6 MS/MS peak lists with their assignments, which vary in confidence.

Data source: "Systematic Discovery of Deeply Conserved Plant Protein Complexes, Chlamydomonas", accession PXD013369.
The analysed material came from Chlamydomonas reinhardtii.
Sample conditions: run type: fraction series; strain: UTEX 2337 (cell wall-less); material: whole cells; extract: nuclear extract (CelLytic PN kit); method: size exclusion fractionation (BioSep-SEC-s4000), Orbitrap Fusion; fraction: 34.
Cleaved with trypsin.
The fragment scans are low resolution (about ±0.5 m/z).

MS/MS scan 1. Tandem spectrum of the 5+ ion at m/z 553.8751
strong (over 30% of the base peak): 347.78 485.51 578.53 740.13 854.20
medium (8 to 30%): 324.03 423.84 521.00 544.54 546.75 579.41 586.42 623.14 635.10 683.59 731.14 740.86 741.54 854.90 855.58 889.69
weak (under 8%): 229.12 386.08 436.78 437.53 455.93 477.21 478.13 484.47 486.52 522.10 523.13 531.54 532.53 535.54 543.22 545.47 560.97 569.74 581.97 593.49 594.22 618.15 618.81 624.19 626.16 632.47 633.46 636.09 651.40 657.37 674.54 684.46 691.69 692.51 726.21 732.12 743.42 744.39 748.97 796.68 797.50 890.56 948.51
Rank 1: EFFTDRWHYTIIDAPGHRDFIK as its M+1 isotope
Conf.: 0.90
Close rivals: none found
Fragment matches:
mz,ion
578.53,y10^2
740.13,b11-H2O^2
854.20,b13-H2O^2
485.51,y8^2
521.00,y9^2
635.10,y11^2
423.84,y11^3
855.58,y7-NH3
889.69,b14-H2O^2
436.78,y7^2

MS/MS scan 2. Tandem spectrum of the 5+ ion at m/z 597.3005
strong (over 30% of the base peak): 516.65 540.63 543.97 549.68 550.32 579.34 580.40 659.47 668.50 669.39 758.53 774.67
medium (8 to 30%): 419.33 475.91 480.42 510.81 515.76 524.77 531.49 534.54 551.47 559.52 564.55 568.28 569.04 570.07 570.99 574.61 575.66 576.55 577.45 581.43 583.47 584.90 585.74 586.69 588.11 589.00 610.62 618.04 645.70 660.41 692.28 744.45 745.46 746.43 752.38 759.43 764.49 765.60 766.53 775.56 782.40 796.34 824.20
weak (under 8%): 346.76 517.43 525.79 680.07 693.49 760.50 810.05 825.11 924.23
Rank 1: LKNNLVGHHGYVNTVTVSPDGSLC(cam)ASGGK as its M+1 isotope
Conf.: 0.90
Close rivals: none found
Fragment matches:
mz,ion
668.50,y14^2
774.67,b14^2
579.34,y6
549.68,b15^3
516.65,b14^3
583.47,b5 or b16^3
824.20,b15^2
692.28,y7
419.33,y5
924.23,b17^2
346.76,y7^2

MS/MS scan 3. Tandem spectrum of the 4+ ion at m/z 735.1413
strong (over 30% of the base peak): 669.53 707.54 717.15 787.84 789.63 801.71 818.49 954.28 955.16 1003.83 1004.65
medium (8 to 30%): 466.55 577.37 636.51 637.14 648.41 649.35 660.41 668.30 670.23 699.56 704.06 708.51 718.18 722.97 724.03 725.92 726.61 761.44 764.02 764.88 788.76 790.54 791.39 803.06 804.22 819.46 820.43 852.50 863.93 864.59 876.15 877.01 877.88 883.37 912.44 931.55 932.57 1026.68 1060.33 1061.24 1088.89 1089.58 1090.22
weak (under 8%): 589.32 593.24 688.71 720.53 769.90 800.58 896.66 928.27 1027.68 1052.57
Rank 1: APSHIQEQAIPHLLAGQDVIGLAQTGSGK as its M+1 isotope
Conf.: 0.90
Close rivals: none found
Fragment matches:
mz,ion
1003.83,b19^2
954.28,b18^2
818.49,y9
787.84,b23^3
669.53,b19^3
1088.89,b21^2
648.41,y7
819.46,y9 iso1
931.55,y10 or y19^2
577.37,y6
466.55,y10^2
804.22,b15^2
1060.33,b20^2
761.44,y8
649.35,y7 iso1
589.32,y18^3
896.66,b17^2
800.58,y9-H2O

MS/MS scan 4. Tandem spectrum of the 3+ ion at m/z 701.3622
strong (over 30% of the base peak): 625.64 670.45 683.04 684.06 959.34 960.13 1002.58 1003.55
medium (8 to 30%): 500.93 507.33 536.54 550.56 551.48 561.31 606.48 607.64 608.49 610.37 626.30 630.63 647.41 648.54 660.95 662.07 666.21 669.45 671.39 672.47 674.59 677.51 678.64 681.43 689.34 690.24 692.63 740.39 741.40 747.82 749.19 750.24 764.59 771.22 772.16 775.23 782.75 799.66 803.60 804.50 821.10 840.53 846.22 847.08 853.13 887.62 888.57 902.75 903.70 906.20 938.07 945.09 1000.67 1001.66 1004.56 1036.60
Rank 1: LALLDKTNMVDFAMDIYK as its M+1 isotope
Conf.: 0.80
Close rivals: LALLDKTN(deam)MVDFAMDIYK (0.10)
Deamidation and a 13C precursor both add about 1 Da.
Fragment matches, taking the likeliest candidate:
mz,ion
1002.58,y8
959.34,y16^2
1003.55,y8 iso1
669.45,y5
846.22,y14^2
902.75,y15^2
1000.67,b9
681.43,b12^2
740.39,y6
887.62,y7
500.93,b9^2
782.75,b14^2
550.56,b10^2
1001.66,b9 iso1

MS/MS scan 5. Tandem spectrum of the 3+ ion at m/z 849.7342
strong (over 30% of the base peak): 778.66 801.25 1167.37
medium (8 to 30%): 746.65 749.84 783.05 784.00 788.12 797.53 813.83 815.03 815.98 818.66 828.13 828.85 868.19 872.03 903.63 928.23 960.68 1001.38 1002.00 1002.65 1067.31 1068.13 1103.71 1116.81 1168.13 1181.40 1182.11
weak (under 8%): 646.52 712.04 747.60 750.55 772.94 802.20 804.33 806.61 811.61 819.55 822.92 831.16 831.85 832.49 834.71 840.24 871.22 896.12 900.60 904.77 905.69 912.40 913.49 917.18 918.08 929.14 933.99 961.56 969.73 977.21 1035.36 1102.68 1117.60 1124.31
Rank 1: ALDIMFLLHAEHEM(ox)NC(cam)STAAVR as its M+2 isotope
Conf.: 0.80
Close rivals: none found
Fragment matches:
mz,ion
815.03,y14^2
1067.31,y18^2
1001.38,y17^2
928.23,y16^2
746.65,y13^2
1181.40,y20^2
804.33,b7
646.52,y11^2

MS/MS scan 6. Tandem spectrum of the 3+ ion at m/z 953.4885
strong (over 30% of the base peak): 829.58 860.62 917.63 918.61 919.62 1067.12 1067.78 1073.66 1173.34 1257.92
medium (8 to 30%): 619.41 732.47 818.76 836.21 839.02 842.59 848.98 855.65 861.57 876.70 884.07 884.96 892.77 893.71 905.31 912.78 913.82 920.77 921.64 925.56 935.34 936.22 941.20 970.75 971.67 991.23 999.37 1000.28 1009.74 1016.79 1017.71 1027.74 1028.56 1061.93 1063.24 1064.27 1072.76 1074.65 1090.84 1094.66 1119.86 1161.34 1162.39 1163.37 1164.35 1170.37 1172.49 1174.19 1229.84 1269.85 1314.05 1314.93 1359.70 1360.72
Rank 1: MVIGNDTQ(deam)GRPVTADDLGVGGALTVLMR as its M+1 isotope
Conf.: 0.30
Close rivals: MVIGNDTQGRPVTADDLGVGGALTVLMR as its M+2 isotope (0.30); MVIGN(deam)DTQGRPVTADDLGVGGALTVLMR as its M+1 isotope (0.25)
Deamidation and a 13C precursor both add about 1 Da.
Fragment matches, taking the likeliest candidate:
mz,ion
917.63,y9 or b9
1073.66,y11 or b10
860.62,y8
1257.92,y25^2
921.64,b18^2
861.57,y8 iso1
1172.49,y23^2
1016.79,y10
619.41,y5
1269.85,b12
842.59,y8-H2O or b8-H2O
732.47,y6
1017.71,y10 iso1